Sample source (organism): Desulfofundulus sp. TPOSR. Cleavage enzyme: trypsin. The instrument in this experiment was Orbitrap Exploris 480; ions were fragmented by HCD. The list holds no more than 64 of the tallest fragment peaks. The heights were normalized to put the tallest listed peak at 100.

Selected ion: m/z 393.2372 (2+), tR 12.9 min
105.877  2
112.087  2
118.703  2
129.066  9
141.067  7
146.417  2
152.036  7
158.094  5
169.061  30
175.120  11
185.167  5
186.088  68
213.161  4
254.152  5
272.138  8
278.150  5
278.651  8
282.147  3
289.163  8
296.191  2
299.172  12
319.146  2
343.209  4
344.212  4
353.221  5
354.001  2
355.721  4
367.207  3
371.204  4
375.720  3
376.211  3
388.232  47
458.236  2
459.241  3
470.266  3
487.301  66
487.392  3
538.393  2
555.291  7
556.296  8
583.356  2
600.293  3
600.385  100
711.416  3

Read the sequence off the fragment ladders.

Precursor m/z 393.2372 at 2+ works out to 784.460 Da neutral mass.

From a start of water plus a proton (19.018), the y ions read from the C-terminal end:
y1 175.120: +156.102 = R
y2 289.163: +114.043 = N
y3 388.232: +99.069 = V
y4 487.301: +99.069 = V
y5 600.385: +113.084 = L/I
From the last y ion up to MH+: 185.08 = maybe A + N, or G + Q; order not shown

For the b series, read from the N-terminus and start from a proton (1.007):
b2 186.088: +185.081 = maybe A + N, or G + Q; order not shown
b3 299.172: +113.084 = L/I

These singly charged ions give only part of the sequence: {185.081}LVVNR. L = Leu or Ile.

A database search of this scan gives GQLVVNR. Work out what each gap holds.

Gap 185.081 -> GQ (185.080)
The peptide's calculated mass is 784.456 Da.

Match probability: 0.99
Explained peaks:
175.120  y1
289.163  y2
388.232  y3
487.301  y4
600.385  y5
186.088  b2
299.172  b3
272.138  y2-NH3
371.204  y3-NH3
583.356  y5-NH3
711.416  y6-NH3
169.061  b2-NH3
282.147  b3-NH3
158.094  a2
185.167  int LV-CO
213.161  int LV
112.087  R-NH3 immonium